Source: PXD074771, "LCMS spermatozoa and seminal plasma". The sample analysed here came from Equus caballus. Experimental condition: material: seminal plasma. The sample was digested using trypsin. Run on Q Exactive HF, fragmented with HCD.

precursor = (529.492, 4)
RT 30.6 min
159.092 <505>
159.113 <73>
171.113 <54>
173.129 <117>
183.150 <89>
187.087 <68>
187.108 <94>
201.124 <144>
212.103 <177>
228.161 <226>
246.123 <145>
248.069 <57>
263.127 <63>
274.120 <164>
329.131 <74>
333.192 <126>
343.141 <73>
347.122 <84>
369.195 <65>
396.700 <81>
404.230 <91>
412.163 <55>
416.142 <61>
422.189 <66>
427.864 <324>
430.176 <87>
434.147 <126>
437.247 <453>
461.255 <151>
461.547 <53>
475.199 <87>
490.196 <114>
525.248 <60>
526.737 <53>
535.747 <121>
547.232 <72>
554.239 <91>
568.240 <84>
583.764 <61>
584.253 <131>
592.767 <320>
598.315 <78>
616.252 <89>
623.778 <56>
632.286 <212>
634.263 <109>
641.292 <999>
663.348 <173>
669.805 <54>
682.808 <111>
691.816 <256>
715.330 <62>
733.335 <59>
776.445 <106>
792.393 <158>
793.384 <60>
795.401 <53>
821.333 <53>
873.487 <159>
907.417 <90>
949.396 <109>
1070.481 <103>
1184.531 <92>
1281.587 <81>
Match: ISWC[+57.0215]SVTPNYDH[+57.0215]HGAWK
Probability correct: 0.70
Alternative assignments: ISWC[+57.0215]SVTPNYDHH[+57.0215]GAWK, probability 0.05
These differ only in where the modification sits.
Neutral mass: 2113.939 Da
Ions assigned (best match):
m/z 641.292: y10 2+
m/z 159.092: imm(W)
m/z 427.864: y10 3+
m/z 592.767: y9 2+
m/z 691.816: y11 2+
m/z 632.286: y10-H2O 2+
m/z 212.103: internal PN
m/z 274.120: internal SW
m/z 792.393: y6
m/z 461.255: y4
m/z 246.123: internal SW-CO
m/z 201.124: b2
m/z 584.253: y9-NH3 2+
m/z 333.192: y2
m/z 434.147: internal SWC[+57.0215]
m/z 535.747: y8 2+
m/z 173.129: a2
m/z 490.196: internal PNYD
m/z 682.808: y11-H2O 2+
m/z 634.263: b5
m/z 1070.481: y8
m/z 187.108: internal SV
m/z 1184.531: y9
m/z 404.230: y3
m/z 907.417: y7
m/z 616.252: b5-H2O
m/z 1281.587: y10
m/z 396.700: y6 2+
m/z 598.315: y5
m/z 159.113: internal SV-CO
m/z 547.232: b4
m/z 369.195: b3-H2O
m/z 715.330: b6-H2O
m/z 416.142: internal SWC[+57.0215]-H2O
m/z 583.764: y9-H2O 2+
m/z 733.335: b6
m/z 248.069: internal C[+57.0215]S
m/z 461.547: y11 3+
m/z 821.333: internal PNYDH[+57.0215]H
m/z 526.737: y8-H2O 2+